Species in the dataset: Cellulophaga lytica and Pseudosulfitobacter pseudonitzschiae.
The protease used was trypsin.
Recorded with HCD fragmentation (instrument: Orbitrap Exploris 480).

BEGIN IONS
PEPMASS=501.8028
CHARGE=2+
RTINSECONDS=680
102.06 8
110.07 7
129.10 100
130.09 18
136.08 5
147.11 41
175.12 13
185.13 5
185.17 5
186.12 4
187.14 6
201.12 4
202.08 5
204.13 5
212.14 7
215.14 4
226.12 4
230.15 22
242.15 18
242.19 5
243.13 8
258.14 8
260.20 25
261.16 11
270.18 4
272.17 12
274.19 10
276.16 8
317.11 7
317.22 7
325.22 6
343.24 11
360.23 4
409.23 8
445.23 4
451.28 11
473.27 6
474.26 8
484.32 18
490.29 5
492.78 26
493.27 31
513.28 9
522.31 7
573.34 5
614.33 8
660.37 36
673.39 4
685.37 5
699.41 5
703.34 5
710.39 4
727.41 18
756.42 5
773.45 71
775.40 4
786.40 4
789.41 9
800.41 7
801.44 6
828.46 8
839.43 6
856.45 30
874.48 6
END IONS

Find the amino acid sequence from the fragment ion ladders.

Converting the precursor at m/z 501.8028 (2+) to neutral mass gives 1001.591 Da.

From a start of water plus a proton (19.018), the y ions read from the C-terminal end:
y1 147.11: +128.09 = K
y2 261.16: +114.05 = N
y3 360.23: +99.07 = V
y4 474.26: +114.03 = N
y5 573.34: +99.08 = V
y6 660.37: +87.03 = S
y7 773.45: +113.08 = L/I
What remains between the final y ion and the whole peptide (MH+)? 229.15 = possibly K + T (order not shown)

b ladder, read from the N-terminal end, beginning with a proton (1.007):
b2 230.15: +229.14 = possibly K + T (order not shown)
b3 343.24: +113.09 = L/I

From these steps alone: <gap 229.14>LSVNVNK. Any L could be I.

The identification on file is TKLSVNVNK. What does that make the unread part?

Gap 229.14 -> TK (229.143)
The whole peptide comes to 1001.587 Da, against 1001.591 measured.

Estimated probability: 0.99
Fragment matches: 129.10 (y1-H2O), 130.09 (y1-NH3), 147.11 (y1), 212.14 (b2-H2O), 230.15 (b2), 261.16 (y2), 325.22 (b3-H2O), 343.24 (b3), 360.23 (y3), 451.28 (y8++), 474.26 (y4), 573.34 (y5), 660.37 (y6), 756.42 (y7-NH3), 773.45 (y7)
Probable co-eluting peptide: QLRDTLEK [z=2] - 242.15 (b2), 276.16 (y2), 490.29 (y4), 513.28 (b4), 614.33 (b5), 727.41 (b6), 856.45 (b7)